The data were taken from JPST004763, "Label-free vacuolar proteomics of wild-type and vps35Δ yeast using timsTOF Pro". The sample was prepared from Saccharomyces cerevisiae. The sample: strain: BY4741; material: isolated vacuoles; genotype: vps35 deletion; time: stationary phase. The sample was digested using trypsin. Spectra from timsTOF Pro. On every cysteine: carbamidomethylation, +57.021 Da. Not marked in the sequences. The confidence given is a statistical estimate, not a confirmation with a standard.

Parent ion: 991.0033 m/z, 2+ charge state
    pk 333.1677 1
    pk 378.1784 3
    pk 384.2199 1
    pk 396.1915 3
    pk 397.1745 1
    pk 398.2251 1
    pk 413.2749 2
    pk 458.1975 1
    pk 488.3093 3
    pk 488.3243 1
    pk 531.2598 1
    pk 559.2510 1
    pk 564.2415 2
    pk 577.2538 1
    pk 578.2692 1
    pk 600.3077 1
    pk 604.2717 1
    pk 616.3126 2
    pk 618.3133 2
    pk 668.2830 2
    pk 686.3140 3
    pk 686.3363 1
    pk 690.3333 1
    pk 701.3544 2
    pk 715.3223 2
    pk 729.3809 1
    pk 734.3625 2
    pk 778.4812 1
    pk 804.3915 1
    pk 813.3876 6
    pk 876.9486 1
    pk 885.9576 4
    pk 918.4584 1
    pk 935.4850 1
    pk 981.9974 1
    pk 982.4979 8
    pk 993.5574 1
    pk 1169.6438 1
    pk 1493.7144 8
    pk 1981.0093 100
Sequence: NPTTYHVVSFFAELLDK
Confidence in the match: 0.60
Observed mass: 1979.992 Da
Ion assignments: 1981.0093 -> p, 1493.7144 -> b13, 982.4979 -> p-17^2+, 813.3876 -> b7, 488.3093 -> y4, 396.1915 -> b4-18, 397.1745 -> b4-17, 981.9974 -> p-18^2+, 559.2510 -> b5-18, 876.9486 -> y15-17^2+, 577.2538 -> b5